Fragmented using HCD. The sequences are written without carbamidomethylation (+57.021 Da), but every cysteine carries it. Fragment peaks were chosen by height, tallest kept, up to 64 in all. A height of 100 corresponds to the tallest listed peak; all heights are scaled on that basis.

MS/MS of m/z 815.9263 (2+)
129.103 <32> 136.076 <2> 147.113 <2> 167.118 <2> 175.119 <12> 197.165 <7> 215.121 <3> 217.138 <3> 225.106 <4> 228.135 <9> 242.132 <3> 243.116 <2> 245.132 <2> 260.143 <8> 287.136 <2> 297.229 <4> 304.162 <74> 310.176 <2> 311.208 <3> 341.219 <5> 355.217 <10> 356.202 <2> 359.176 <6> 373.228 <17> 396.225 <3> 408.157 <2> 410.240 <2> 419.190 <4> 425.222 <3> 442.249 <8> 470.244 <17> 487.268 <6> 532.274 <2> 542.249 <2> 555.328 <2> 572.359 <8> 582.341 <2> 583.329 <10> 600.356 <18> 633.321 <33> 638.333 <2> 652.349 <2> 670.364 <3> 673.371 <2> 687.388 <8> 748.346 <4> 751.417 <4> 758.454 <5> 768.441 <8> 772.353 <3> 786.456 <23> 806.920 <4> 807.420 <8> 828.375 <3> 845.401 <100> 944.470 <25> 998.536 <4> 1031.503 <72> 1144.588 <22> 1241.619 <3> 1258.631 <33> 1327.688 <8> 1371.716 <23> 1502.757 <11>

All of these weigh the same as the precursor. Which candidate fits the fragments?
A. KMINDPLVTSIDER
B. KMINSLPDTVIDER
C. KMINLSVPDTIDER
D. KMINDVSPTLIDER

Chosen: C (KMINLSVPDTIDER).

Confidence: very high
Labelled peaks: y1 at 175.119, int. MI-CO at 217.138, int. IN at 228.135, b2-H2O at 242.132, b2-NH3 at 243.116, int. MI at 245.132, b2 at 260.143, y2-NH3 at 287.136, y2 at 304.162, int. INL at 341.219, b3-H2O at 355.217, b3-NH3 at 356.202, int. MIN at 359.176, b3 at 373.228, y3 at 419.190, b4-NH3 at 470.244, b4 at 487.268, y4 at 532.274, int. PDTID at 542.249, a5 at 572.359, b5-H2O at 582.341, b5-NH3 at 583.329, b5 at 600.356, y5 at 633.321, b6-NH3 at 670.364, b6 at 687.388, y6 at 748.346, b7-H2O at 768.441, b7 at 786.456, parent-H2O^2 at 806.920, parent-NH3^2 at 807.420, y7-NH3 at 828.375, y7 at 845.401, y8 at 944.470, b9 at 998.536, y9 at 1031.503, y10 at 1144.588, y11 at 1258.631, b12 at 1327.688, y12 at 1371.716, y13 at 1502.757